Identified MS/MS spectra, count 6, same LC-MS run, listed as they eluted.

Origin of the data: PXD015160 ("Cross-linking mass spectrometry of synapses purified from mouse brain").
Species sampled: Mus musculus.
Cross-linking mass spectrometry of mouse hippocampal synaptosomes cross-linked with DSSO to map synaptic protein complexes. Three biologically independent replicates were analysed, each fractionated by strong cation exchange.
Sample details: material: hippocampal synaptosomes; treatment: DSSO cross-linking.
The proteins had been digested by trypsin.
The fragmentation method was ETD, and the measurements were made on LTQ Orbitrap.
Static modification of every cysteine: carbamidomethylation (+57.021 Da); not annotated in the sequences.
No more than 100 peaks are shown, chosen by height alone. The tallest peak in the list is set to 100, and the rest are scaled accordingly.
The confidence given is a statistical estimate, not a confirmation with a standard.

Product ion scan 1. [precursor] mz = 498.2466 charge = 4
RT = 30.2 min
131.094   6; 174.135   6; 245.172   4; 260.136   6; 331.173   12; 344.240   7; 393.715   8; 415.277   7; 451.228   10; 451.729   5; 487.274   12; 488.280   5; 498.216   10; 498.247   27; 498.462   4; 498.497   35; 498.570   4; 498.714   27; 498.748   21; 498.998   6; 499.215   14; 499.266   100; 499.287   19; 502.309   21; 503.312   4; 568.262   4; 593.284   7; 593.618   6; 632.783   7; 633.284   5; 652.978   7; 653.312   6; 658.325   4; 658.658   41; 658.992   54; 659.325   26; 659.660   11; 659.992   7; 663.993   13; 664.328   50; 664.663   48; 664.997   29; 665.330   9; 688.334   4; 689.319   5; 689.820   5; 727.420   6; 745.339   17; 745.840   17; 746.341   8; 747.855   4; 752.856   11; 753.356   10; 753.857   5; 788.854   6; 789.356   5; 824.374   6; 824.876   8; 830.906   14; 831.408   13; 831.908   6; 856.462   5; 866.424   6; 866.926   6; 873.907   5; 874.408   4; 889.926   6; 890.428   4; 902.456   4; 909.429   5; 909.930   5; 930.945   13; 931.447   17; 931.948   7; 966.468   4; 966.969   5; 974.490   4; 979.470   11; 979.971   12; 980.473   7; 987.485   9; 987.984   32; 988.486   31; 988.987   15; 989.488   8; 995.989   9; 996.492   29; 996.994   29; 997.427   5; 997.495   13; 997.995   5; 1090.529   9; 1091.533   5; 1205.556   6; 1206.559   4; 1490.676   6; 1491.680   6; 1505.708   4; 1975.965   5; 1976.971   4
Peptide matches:
1) RAVASQPESM[+15.9949]DAVERAEK (confidence 0.99)
Bonds covered: 14 of 17 | Source protein: 4'-phosphopantetheine phosphatase (Pank4, Q80YV4) | Taxon: Mus musculus
Labelled peaks:
m/z 131.09: z1
m/z 174.14: c1
m/z 245.17: c2
m/z 260.14: z2
m/z 331.17: z3
m/z 344.24: c3
m/z 393.72: z7²⁺
m/z 415.28: c4
m/z 451.23: z8²⁺
m/z 451.73: z8²⁺+i
m/z 487.27: z4
m/z 488.28: z4+H
m/z 498.25: parent⁴⁺
m/z 498.50: parent⁴⁺+i
m/z 498.75: parent⁴⁺+2i
m/z 499.00: parent⁴⁺+3i
m/z 502.31: c5
m/z 503.31: c5+i
m/z 568.26: z10²⁺
m/z 632.78: z11²⁺
m/z 633.28: z11²⁺+i
m/z 663.99: parent³⁺
m/z 688.33: c13²⁺
m/z 727.42: c7
m/z 745.34: z13²⁺
m/z 745.84: z13²⁺+i
m/z 746.34: z13²⁺+2i
m/z 752.86: c14²⁺
m/z 753.36: c14²⁺+i
m/z 753.86: c14²⁺+2i
m/z 788.85: z14²⁺
m/z 789.36: z14²⁺+i
m/z 824.37: z15²⁺
m/z 824.88: z15²⁺+i
m/z 830.91: c15²⁺
m/z 831.41: c15²⁺+i
m/z 831.91: c15²⁺+2i
m/z 856.46: c8
m/z 866.42: c16²⁺
m/z 866.93: c16²⁺+i
m/z 873.91: z16²⁺
m/z 874.41: z16²⁺+i
m/z 902.46: z8+H
m/z 909.43: z17²⁺
m/z 909.93: z17²⁺+i
m/z 930.95: c17²⁺
m/z 931.45: c17²⁺+i
m/z 931.95: c17²⁺+2i
m/z 1090.53: c10
m/z 1091.53: c10+i
m/z 1205.56: c11
m/z 1206.56: c11+i
m/z 1490.68: z13+H
m/z 1491.68: z13+H+i

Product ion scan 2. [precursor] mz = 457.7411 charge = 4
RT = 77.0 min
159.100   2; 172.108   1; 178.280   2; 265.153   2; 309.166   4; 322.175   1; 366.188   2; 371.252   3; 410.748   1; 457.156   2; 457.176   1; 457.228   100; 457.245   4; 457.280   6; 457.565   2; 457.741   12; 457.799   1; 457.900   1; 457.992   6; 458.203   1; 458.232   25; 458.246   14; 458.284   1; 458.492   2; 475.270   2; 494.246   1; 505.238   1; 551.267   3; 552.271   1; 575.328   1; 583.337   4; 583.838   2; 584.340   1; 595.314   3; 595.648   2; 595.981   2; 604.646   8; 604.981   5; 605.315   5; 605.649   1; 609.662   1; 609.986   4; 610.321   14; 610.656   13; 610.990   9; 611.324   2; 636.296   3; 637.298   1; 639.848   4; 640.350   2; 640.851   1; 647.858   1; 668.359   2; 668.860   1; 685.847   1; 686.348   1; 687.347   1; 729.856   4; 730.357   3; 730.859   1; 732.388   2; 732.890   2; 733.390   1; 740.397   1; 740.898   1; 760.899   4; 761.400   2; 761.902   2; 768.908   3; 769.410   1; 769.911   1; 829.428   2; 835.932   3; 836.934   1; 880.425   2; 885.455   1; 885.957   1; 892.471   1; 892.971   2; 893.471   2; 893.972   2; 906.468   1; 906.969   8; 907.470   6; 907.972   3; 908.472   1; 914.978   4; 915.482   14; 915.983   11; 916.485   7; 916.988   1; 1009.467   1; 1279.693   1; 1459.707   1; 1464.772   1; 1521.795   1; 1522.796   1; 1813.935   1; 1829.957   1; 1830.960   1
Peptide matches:
1) GPHGQGEVTEQLAHLVR (confidence 0.99)
Bonds covered: 10 of 16 | Source protein: ubiquitinyl hydrolase 1 (Usp31, E9Q6Y8) | Taxon: Mus musculus
Labelled peaks:
m/z 159.10: z1
m/z 172.11: c2
m/z 309.17: c3
m/z 366.19: c4
m/z 371.25: z3
m/z 410.75: z7²⁺
m/z 457.74: parent⁴⁺
m/z 457.99: parent⁴⁺+i
m/z 475.27: z8²⁺
m/z 494.25: c5
m/z 505.24: c10²⁺
m/z 551.27: c6
m/z 552.27: c6+i
m/z 575.33: z10²⁺
m/z 609.99: parent³⁺
m/z 639.85: z11²⁺
m/z 640.35: z11²⁺+i
m/z 640.85: z11²⁺+2i
m/z 668.36: z12²⁺
m/z 668.86: z12²⁺+i
m/z 729.86: c14²⁺
m/z 730.36: c14²⁺+i
m/z 730.86: c14²⁺+2i
m/z 732.39: z13²⁺
m/z 732.89: z13²⁺+i
m/z 733.39: z13²⁺+2i
m/z 760.90: z14²⁺
m/z 761.40: z14²⁺+i
m/z 761.90: z14²⁺+2i
m/z 829.43: z15²⁺
m/z 835.93: c16²⁺
m/z 880.43: c9
m/z 1009.47: c10
m/z 1279.69: z11+H
m/z 1464.77: z13+H
m/z 1521.80: z14+H
m/z 1522.80: z14+H+i

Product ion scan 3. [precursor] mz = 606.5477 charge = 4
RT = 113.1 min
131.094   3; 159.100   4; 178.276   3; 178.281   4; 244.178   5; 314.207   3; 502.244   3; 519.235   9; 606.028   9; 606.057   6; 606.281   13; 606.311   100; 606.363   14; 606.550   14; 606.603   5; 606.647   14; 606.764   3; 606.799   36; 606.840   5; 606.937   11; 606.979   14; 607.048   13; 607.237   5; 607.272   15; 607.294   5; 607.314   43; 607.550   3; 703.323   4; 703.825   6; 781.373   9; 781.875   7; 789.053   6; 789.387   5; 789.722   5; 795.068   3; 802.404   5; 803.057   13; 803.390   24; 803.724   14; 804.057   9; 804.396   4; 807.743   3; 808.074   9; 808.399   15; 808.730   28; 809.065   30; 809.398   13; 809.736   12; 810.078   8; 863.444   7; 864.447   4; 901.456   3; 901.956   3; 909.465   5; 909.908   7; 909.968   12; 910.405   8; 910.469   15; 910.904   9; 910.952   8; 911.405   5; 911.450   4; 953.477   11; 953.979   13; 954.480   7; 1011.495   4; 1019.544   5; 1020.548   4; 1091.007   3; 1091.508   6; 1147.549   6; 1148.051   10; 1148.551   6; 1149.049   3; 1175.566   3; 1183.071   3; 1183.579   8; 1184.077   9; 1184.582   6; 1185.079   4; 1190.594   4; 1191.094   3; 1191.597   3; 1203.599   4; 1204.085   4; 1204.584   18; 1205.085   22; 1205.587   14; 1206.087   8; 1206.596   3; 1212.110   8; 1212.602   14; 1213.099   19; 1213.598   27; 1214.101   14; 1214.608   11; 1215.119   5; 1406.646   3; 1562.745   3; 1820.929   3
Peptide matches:
1) HSM[+15.9949]LTIFREISTDGLGGGDCLK (confidence 0.99)
Bonds covered: 6 of 21 | Source protein: 1-acyl-sn-glycerol-3-phosphate acyltransferase alpha (Agpat1, O35083) | Taxon: Mus musculus
Labelled peaks:
m/z 131.09: z1
m/z 244.18: z2
m/z 502.24: c4
m/z 519.24: z4
m/z 606.55: parent⁴⁺
m/z 703.32: z14²⁺
m/z 703.83: z14²⁺+i
m/z 781.37: z15²⁺
m/z 781.88: z15²⁺+i
m/z 804.40: z8+H
m/z 808.40: parent³⁺
m/z 808.73: parent³⁺+i
m/z 809.07: parent³⁺+2i
m/z 809.40: parent³⁺+3i
m/z 863.44: c7
m/z 864.45: c7+i
m/z 953.48: c18²⁺
m/z 953.98: c18²⁺+i
m/z 954.48: c18²⁺+2i
m/z 1019.54: c8
m/z 1020.55: c8+i
m/z 1091.01: c20²⁺
m/z 1091.51: c20²⁺+i
m/z 1147.55: c21²⁺
m/z 1148.05: c21²⁺+i
m/z 1148.55: c21²⁺+2i
m/z 1149.05: c21²⁺+3i
m/z 1406.65: z14+H
m/z 1562.75: z15+H

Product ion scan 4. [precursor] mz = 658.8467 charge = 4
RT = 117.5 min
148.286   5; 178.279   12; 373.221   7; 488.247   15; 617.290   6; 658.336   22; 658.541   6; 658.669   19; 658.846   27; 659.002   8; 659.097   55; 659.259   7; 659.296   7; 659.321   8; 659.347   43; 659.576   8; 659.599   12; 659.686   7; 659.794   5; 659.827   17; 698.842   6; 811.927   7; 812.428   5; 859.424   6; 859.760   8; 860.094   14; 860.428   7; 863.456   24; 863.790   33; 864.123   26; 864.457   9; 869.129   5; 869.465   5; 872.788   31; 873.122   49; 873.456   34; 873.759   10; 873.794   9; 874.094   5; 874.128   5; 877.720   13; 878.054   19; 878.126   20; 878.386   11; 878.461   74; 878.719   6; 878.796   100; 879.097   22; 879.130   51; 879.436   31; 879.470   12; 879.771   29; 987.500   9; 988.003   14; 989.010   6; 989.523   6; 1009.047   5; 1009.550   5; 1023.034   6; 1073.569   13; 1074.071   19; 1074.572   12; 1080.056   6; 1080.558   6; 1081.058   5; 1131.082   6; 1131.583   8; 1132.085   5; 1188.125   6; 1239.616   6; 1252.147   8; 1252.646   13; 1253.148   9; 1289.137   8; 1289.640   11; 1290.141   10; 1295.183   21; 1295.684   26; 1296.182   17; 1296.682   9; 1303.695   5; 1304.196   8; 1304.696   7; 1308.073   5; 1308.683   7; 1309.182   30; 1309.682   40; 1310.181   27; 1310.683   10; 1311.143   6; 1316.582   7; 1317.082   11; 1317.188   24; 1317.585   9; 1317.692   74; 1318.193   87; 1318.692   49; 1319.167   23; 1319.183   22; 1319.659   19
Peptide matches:
1) VLNEAVGALM[+15.9949]YHTITLTREDLEK (confidence 0.99)
Bonds covered: 4 of 22 | Source protein: C-terminal-binding protein 1 (Ctbp1, O88712) | Taxon: Mus musculus
Labelled peaks:
m/z 373.22: z3
m/z 488.25: z4
m/z 617.29: z5
m/z 658.85: parent⁴⁺
m/z 659.10: parent⁴⁺+i
m/z 878.13: parent³⁺
m/z 1009.05: c18²⁺
m/z 1009.55: c18²⁺+i
m/z 1073.57: c19²⁺
m/z 1074.07: c19²⁺+i
m/z 1074.57: c19²⁺+2i
m/z 1131.08: c20²⁺
m/z 1131.58: c20²⁺+i
m/z 1132.09: c20²⁺+2i
m/z 1252.15: c22²⁺
m/z 1252.65: c22²⁺+i
m/z 1253.15: c22²⁺+2i

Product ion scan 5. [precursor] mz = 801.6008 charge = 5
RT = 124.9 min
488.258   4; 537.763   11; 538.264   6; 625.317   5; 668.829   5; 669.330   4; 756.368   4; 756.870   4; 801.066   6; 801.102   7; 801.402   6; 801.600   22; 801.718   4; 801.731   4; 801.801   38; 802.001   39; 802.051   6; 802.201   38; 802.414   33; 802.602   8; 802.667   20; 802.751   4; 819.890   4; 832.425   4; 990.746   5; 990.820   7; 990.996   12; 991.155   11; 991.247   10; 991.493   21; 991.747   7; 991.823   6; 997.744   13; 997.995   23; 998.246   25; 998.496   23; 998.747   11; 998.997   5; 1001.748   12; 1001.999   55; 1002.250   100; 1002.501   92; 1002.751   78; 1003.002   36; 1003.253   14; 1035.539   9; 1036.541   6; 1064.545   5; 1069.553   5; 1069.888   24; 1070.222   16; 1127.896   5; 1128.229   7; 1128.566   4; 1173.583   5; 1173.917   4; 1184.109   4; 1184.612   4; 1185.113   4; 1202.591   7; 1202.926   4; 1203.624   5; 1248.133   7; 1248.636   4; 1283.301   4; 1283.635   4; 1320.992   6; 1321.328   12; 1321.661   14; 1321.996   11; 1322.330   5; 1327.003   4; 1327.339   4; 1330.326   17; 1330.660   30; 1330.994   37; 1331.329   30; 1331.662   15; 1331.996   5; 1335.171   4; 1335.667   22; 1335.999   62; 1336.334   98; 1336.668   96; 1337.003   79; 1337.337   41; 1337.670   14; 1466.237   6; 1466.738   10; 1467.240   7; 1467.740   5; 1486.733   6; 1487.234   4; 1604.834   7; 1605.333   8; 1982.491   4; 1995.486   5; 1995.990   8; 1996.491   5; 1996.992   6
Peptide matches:
1) IM[+15.9949]TFPQQREPYSGPTLFLLGGNSTYVQPSHHSEIR (confidence 0.90)
Bonds covered: 7 of 34 | Source protein: sn-1-specific diacylglycerol lipase ABHD11 (Abhd11, Q8K4F5) | Taxon: Mus musculus
Labelled peaks:
m/z 488.26: z4
m/z 537.76: z9²⁺
m/z 538.26: z9²⁺+i
m/z 625.32: z5
m/z 668.83: z11²⁺
m/z 669.33: z11²⁺+i
m/z 756.37: c12²⁺
m/z 756.87: c12²⁺+i
m/z 801.60: parent⁵⁺
m/z 801.80: parent⁵⁺+i
m/z 802.00: parent⁵⁺+2i
m/z 802.20: parent⁵⁺+3i
m/z 819.89: z14²⁺
m/z 1001.75: parent⁴⁺
m/z 1035.54: c8
m/z 1036.54: c8+i
m/z 1184.11: c21²⁺
m/z 1184.61: c21²⁺+i
m/z 1185.11: c21²⁺+2i
m/z 1466.24: c26²⁺
m/z 1466.74: c26²⁺+i
m/z 1467.24: c26²⁺+2i
m/z 1467.74: c26²⁺+3i

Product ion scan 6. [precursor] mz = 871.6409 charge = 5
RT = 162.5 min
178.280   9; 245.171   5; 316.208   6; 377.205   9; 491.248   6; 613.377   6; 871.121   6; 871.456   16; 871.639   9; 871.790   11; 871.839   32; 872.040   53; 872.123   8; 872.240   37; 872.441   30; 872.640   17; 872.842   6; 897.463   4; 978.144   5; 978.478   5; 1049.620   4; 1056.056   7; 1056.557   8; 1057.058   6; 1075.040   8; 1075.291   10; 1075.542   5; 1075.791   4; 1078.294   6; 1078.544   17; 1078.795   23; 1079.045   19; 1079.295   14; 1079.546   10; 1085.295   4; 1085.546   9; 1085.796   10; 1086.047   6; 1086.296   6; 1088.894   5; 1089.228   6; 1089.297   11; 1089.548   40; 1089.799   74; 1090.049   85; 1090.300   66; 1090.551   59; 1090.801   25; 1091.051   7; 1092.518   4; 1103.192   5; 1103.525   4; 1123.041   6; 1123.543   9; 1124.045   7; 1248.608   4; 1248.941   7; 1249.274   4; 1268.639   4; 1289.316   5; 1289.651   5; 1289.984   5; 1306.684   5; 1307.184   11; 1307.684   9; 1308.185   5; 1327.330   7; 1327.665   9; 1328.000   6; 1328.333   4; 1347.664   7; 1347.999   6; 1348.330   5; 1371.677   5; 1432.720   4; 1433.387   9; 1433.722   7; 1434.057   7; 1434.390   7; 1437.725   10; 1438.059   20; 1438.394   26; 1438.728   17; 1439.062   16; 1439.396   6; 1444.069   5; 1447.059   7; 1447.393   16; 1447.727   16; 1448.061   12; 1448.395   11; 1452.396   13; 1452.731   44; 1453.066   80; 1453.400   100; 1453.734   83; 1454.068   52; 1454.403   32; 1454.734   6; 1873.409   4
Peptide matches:
1) RAALPSHVVTM[+15.9949]LDNFPTNLHPM[+15.9949]SQLSAAITALNSESNFAR (confidence 0.90)
Bonds covered: 8 of 39 | Source protein: Citrate synthase, mitochondrial (Cs, Q9CZU6) | Taxon: Mus musculus
Labelled peaks:
m/z 245.17: c2
m/z 316.21: c3
m/z 377.21: z3
m/z 491.25: z4
m/z 613.38: c6
m/z 871.64: parent⁵⁺
m/z 871.84: parent⁵⁺+i
m/z 872.04: parent⁵⁺+2i
m/z 872.24: parent⁵⁺+3i
m/z 1049.62: c10
m/z 1056.06: c19²⁺
m/z 1056.56: c19²⁺+i
m/z 1057.06: c19²⁺+2i
m/z 1089.30: parent⁴⁺
m/z 1089.55: parent⁴⁺+i
m/z 1089.80: parent⁴⁺+2i
m/z 1090.05: parent⁴⁺+3i
m/z 1092.52: z10
m/z 1123.04: z21²⁺
m/z 1123.54: z21²⁺+i
m/z 1124.05: z21²⁺+2i